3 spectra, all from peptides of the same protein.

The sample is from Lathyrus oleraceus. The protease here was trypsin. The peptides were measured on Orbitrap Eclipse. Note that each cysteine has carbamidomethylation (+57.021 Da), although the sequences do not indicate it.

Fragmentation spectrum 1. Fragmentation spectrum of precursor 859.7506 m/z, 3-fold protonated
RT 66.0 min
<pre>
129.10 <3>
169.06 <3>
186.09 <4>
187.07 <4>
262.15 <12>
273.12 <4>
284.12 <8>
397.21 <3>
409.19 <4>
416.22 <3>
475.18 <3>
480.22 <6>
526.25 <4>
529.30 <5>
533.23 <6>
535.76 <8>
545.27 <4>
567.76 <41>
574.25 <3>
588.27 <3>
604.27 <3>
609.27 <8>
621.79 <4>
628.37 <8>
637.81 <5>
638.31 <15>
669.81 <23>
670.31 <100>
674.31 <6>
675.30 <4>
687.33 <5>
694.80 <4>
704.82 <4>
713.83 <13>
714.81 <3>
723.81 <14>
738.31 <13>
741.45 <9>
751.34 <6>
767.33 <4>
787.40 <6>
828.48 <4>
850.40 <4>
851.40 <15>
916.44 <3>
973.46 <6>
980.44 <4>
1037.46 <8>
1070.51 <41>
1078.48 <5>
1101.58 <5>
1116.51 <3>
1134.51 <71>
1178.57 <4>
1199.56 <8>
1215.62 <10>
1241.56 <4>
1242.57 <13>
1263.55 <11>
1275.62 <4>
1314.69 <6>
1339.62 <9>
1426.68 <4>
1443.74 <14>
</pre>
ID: AKDTIVLSSGENVEPGELEEASM(ox)R
Probability correct: 0.99
Matched peaks:
1134.51,y10+
1070.51,y10-CH4SO+
567.76,y10++
851.40,y7+
1443.74,b14+
738.31,y6+
1263.55,y11+
1215.62,b12+
741.45,b7+
609.27,y5+
628.37,b6+
1037.46,y9+
284.12,EPG internal
1199.56,y11-CH4SO+
535.76,y10-CH4SO++
674.31,y6-CH4SO+
973.46,y9-CH4SO+
787.40,y7-CH4SO+
480.22,y4+
1314.69,b13+
1101.58,b11+
529.30,b5+
409.19,y3+
545.27,y5-CH4SO+
980.44,y8+
526.25,PGELE internal
828.48,b8+
1116.51,y10-H2O+
397.21,PGEL internal

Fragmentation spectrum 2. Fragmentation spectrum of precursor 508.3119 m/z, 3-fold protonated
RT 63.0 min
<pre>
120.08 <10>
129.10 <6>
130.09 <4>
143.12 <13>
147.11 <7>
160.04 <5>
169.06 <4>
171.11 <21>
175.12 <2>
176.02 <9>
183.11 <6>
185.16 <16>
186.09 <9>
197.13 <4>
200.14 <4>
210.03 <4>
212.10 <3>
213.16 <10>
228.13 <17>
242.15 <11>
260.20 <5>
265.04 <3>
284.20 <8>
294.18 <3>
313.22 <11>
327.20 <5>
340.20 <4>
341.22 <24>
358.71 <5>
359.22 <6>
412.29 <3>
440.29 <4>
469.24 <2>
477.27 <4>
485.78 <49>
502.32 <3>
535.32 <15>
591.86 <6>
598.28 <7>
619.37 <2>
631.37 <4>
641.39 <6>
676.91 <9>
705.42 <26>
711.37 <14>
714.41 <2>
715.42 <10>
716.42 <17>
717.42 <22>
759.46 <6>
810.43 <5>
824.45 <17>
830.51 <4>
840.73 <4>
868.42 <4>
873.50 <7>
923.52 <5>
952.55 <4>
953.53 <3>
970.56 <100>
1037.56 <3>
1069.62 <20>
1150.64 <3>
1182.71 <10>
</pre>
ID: LGAVIVPNKEEILK
Probability correct: 0.99
Matched peaks:
970.56,y8+
485.78,y8++
705.42,y13++
341.22,b4+
171.11,b2+
1069.62,y9+
228.13,GAV internal
185.16,VI-CO internal
535.32,y9++
711.37,PNKEEI internal
143.12,a2+
242.15,b3+
313.22,a4+
213.16,VI internal
1182.71,y10+
676.91,y12++
284.20,AVI internal
873.50,y7+
147.11,y1+
598.28,PNKEE internal
591.86,y10++
641.39,y11++
759.46,y6+
129.10,y1-H2O+
260.20,y2+
130.09,y1-NH3+
631.37,y5+
197.13,VP internal
952.55,y8-H2O+
340.20,PNK internal
477.27,y8-NH3++
212.10,PN internal
1150.64,b11+
502.32,y4+
953.53,y8-NH3+
469.24,PNKE internal

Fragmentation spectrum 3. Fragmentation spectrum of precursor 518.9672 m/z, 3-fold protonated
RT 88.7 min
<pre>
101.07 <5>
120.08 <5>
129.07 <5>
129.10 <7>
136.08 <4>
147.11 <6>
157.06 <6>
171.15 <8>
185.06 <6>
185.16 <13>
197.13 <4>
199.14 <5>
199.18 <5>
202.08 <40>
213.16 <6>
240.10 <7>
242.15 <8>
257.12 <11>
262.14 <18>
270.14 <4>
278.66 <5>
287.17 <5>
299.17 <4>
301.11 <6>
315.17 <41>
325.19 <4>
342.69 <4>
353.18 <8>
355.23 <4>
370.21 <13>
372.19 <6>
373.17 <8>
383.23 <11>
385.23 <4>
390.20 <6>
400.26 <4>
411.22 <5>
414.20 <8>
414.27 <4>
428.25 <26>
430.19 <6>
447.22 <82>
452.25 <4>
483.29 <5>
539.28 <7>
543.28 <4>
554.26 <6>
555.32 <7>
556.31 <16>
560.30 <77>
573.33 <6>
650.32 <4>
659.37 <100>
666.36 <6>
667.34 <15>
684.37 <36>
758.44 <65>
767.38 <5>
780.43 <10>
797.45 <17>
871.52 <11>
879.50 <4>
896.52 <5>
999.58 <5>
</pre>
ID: SNLIQQIVVIGQDK
Probability correct: 0.99
Matched peaks:
659.37,y6+
447.22,y4+
560.30,y5+
758.44,y7+
315.17,b3+
202.08,b2+
684.37,b6+
428.25,b4+
262.14,y2+
797.45,b7+
556.31,b5+
667.34,b6-NH3+
185.16,IV-CO internal
370.21,IQQ internal
257.12,QQ internal
871.52,y8+
780.43,b7-NH3+
242.15,IQ internal
373.17,y3-NH3+
171.15,VV-CO internal
414.20,IGQD internal
129.10,y1-H2O+
539.28,b5-NH3+
555.32,y10-H2O++
666.36,b6-H2O+
147.11,y1+
301.11,GQD internal
213.16,IV internal
372.19,y3-H2O+
390.20,y3+
185.06,b2-NH3+
430.19,y4-NH3+
483.29,LIQQ internal
999.58,y9+
199.14,VV internal
101.07,imm Q
896.52,b8+
411.22,b4-NH3+
287.17,a3+
400.26,a4+
355.23,LIQ internal
299.17,IGQ internal
879.50,b8-NH3+
543.28,y5-NH3+

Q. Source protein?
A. Acyl-activating enzyme 16 (KIW84_052949, A0A9D5AI35, Pisum sativum).

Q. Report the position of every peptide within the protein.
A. AKDTIVLSSGENVEPGELEEASMR (585-608), SNLIQQIVVIGQDK (609-622), LGAVIVPNKEEILK (625-638).

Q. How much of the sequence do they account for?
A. 52 of the 738 residues, or 7%.